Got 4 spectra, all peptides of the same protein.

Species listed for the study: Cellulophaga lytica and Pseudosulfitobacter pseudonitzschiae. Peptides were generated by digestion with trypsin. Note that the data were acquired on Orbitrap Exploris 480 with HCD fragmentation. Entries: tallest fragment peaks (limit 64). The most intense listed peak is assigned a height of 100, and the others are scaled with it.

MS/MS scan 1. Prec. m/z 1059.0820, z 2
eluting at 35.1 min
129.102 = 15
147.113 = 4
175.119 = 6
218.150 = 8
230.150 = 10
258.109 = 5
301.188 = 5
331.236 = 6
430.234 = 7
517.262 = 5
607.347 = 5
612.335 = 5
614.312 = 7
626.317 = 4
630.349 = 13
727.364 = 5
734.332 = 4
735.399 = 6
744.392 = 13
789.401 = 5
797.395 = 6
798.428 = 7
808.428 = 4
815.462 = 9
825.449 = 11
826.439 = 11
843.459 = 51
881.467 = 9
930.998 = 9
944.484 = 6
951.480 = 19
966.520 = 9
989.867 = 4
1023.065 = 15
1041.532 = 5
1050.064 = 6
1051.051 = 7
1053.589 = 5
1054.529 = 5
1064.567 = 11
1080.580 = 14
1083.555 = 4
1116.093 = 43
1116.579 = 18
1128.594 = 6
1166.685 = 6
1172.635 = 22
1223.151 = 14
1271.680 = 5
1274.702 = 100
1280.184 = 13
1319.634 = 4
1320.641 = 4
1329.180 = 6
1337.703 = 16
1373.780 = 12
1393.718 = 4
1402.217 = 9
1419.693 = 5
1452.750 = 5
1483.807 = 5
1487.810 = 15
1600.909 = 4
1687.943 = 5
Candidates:
#1 TKAESLNVPIISEQEFLAK, 0.99
Ion assignments: 129.10 (y1-H2O), 147.11 (y1), 218.15 (y2), 230.15 (b2), 258.11 (internal EQ), 301.19 (b3), 331.24 (y3), 430.23 (b4), 517.26 (b5), 607.35 (y5), 612.34 (b6-H2O), 630.35 (b6), 727.36 (b7-NH3), 735.40 (y6), 744.39 (b7), 815.46 (a8), 825.45 (b8-H2O), 826.44 (b8-NH3), 843.46 (b8), 951.48 (y8), 1050.06 (precursor-H2O²⁺), 1053.59 (b10), 1064.57 (y9), 1166.69 (b11), 1274.70 (y11), 1373.78 (y12), 1487.81 (y13), 1600.91 (y14), 1687.94 (y15)

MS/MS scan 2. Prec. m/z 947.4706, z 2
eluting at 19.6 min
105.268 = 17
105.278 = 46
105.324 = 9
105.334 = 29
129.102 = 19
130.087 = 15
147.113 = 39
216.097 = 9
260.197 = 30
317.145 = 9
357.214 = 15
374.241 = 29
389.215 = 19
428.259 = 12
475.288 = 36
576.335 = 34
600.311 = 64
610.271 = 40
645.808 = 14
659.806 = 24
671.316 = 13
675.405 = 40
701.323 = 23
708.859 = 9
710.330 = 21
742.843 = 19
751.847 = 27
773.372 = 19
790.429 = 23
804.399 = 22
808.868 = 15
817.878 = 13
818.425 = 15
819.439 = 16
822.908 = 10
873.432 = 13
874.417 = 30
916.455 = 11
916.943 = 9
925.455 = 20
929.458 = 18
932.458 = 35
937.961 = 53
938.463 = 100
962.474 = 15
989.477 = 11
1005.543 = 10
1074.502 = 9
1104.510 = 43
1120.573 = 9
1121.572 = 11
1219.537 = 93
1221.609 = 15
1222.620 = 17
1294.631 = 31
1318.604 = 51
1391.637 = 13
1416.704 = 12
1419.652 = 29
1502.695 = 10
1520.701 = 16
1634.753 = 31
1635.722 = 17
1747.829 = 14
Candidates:
#1 AVTRGDGFQGDDVTTNIK, 0.99
Ion assignments: 129.10 (y1-H2O), 130.09 (y1-NH3), 147.11 (y1), 216.10 (internal TN), 260.20 (y2), 317.15 (internal TTN), 357.21 (y3-NH3), 374.24 (y3), 428.26 (b4), 475.29 (y4), 576.34 (y5), 600.31 (b6), 610.27 (b12²⁺), 659.81 (b13²⁺), 675.41 (y6), 701.32 (b14-H2O²⁺), 710.33 (b14²⁺), 751.85 (b15-H2O²⁺), 790.43 (y7), 804.40 (b8), 808.87 (b16-H2O²⁺), 817.88 (b16²⁺), 874.42 (b17²⁺), 932.46 (b9), 938.46 (precursor-H2O²⁺), 962.47 (y9), 989.48 (b10), 1104.51 (b11), 1219.54 (b12), 1294.63 (y12), 1318.60 (b13), 1391.64 (y13-H2O), 1419.65 (b14), 1502.70 (b15-H2O), 1520.70 (b15), 1634.75 (b16), 1747.83 (b17)

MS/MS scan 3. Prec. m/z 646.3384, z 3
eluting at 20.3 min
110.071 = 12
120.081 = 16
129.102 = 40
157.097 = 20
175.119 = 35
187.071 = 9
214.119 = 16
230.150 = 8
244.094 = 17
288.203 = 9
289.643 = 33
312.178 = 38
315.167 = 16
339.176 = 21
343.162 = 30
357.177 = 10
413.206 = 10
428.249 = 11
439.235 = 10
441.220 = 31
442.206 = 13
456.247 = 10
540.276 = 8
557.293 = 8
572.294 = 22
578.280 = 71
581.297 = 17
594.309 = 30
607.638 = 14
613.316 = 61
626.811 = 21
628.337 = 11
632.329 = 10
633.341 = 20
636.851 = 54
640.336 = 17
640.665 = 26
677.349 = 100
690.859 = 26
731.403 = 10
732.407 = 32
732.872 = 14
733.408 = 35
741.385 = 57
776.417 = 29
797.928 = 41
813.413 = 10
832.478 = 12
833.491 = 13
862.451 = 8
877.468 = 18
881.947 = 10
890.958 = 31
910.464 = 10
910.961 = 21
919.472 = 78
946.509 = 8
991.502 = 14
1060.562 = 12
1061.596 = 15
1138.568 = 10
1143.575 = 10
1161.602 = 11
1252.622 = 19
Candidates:
#1 VGGEITKNFNTVVHEHR, 0.99
Ion assignments: 110.07 (immonium H), 120.08 (immonium F), 129.10 (a2), 157.10 (b2), 175.12 (y1), 187.07 (internal GE), 214.12 (b3), 230.15 (internal TK), 244.09 (internal GGE), 289.64 (y4²⁺), 312.18 (y2), 315.17 (a4), 339.18 (y5²⁺), 343.16 (b4), 357.18 (internal GGEI), 428.25 (a5), 439.24 (y7²⁺), 441.22 (y3), 456.25 (b5), 557.29 (b6), 572.29 (b11-H2O²⁺), 578.28 (y4), 581.30 (b11²⁺), 594.31 (y15³⁺), 613.32 (y16³⁺), 626.81 (y10²⁺), 640.34 (precursor-H2O³⁺), 640.67 (precursor-NH3³⁺), 677.35 (y5), 690.86 (y11²⁺), 732.87 (y12-NH3²⁺), 741.39 (y12²⁺), 776.42 (y6), 797.93 (y13²⁺), 813.41 (b15²⁺), 862.45 (y14²⁺), 877.47 (y7), 881.95 (b16²⁺), 890.96 (y15²⁺), 910.46 (y16-H2O²⁺), 910.96 (y16-NH3²⁺), 919.47 (y16²⁺), 946.51 (b9), 991.50 (y8), 1138.57 (y9), 1143.58 (b11-H2O), 1161.60 (b11), 1252.62 (y10)

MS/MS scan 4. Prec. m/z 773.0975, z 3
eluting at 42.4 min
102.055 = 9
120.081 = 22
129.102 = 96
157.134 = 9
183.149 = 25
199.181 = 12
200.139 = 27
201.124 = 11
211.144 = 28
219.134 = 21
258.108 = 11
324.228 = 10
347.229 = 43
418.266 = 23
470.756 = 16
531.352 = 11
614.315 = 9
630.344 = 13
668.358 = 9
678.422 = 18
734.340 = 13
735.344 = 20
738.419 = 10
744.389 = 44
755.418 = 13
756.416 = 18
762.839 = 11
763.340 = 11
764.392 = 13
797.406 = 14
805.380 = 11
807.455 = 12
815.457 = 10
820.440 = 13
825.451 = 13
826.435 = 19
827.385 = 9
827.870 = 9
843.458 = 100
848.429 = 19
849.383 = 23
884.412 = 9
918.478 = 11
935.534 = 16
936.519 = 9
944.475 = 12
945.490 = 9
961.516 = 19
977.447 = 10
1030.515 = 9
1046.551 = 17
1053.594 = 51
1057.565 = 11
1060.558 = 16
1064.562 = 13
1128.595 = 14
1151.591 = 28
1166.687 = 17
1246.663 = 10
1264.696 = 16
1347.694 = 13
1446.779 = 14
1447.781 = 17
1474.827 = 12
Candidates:
#1 TKAESLNVPIISEQEFLAKLS, 0.99
Ion assignments: 102.06 (immonium E), 120.08 (immonium F), 183.15 (internal PI-CO), 200.14 (internal KA), 201.12 (y2-H2O), 211.14 (internal PI), 219.13 (y2), 258.11 (internal EQ), 324.23 (internal PII), 347.23 (y3), 418.27 (y4), 470.76 (b9²⁺), 531.35 (y5), 630.34 (b6), 668.36 (internal PIISEQ), 678.42 (y6), 744.39 (b7), 807.46 (y7), 820.44 (b15²⁺), 825.45 (b8-H2O), 826.44 (b8-NH3), 843.46 (b8), 918.48 (y8-NH3), 935.53 (y8), 1046.55 (y9-H2O), 1053.59 (b10), 1064.56 (y9), 1151.59 (y10), 1166.69 (b11), 1246.66 (y11-H2O), 1264.70 (y11), 1474.83 (y13)

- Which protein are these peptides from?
  DNA ligase (ligA, F0RF96, Cellulophaga lytica).

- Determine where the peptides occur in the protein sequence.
  VGGEITKNFNTVVHEHR (61-77), AVTRGDGFQGDDVTTNIK (131-148), TKAESLNVPIISEQEFLAK (644-662), TKAESLNVPIISEQEFLAKLS (644-664).

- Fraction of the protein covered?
  Coverage: 56 of 664 residues, 8%.